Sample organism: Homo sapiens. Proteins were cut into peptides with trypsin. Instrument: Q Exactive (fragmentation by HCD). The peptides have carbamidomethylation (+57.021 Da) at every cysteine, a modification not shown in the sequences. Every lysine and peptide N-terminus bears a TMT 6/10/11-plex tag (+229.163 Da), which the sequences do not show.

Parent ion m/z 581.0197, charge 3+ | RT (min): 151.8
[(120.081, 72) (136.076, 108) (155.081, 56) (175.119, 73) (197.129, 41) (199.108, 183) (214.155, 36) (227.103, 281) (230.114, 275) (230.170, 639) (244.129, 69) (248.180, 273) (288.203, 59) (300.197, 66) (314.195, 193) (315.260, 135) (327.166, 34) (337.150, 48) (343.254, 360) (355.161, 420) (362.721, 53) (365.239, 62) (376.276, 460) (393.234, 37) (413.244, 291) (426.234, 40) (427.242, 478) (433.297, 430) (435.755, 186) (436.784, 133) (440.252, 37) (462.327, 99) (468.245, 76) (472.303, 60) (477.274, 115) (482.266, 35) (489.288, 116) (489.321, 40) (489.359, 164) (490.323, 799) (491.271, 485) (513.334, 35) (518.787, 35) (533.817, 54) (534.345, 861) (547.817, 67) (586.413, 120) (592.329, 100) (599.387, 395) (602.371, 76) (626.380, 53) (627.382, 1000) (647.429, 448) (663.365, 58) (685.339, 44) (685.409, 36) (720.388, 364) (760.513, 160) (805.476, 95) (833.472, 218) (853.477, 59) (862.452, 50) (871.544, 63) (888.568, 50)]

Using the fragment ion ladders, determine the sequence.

The precursor sits at m/z 581.0197 with charge 3+, so the neutral mass is 1740.037 Da.

y-ion series, C-terminus onward, starting at 19.018 (water plus a proton):
y1 376.276: +357.258 = K(+229.16)
y2 433.297: +57.021 = G
y3 534.345: +101.048 = T
y4 647.429: +113.084 = L/I
y5 760.513: +113.084 = L/I
y6 888.568: +128.055 = Q
The whole peptide (MH+) lies 852.48 above the last y ion, matching unidentified residues

b series, read from the N-terminus, beginning at a proton (1.007):
b1 343.254: +342.247 = L/I with the terminal +229.16
b2 490.323: +147.069 = F
b3 627.382: +137.059 = H
b5 853.477: +226.095 = perhaps E + P (order unknown)

From these steps alone: LFH[226.095 Da]QLLTGK. Any L could be I.

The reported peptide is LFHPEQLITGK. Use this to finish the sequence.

226.095: PE, 226.095 by calculation
Its calculated mass is 1740.034 Da, and the precursor gives 1740.037.

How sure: fairly confident
Lower-ranked matches: IFHPEQLITGK, doubtful
Ion assignments (best match): 376.28 y1 | 433.30 y2 | 534.35 y3 | 647.43 y4 | 760.51 y5 | 888.57 y6 | 343.25 b1 | 490.32 b2 | 627.38 b3 | 314.20 b3^2 | 362.72 b4^2 | 853.48 b5 | 427.24 b5^2 | 491.27 b6^2 | 547.82 b7^2 | 871.54 y6-NH3 | 482.27 b6-H2O^2 | 315.26 a1 | 462.33 a2 | 599.39 a3 | 199.11 int. PE-CO | 227.10 int. PE | 337.15 int. PEQ-H2O | 355.16 int. PEQ | 468.25 int. PEQL | 120.08 F immonium | 230.17 cleaved tag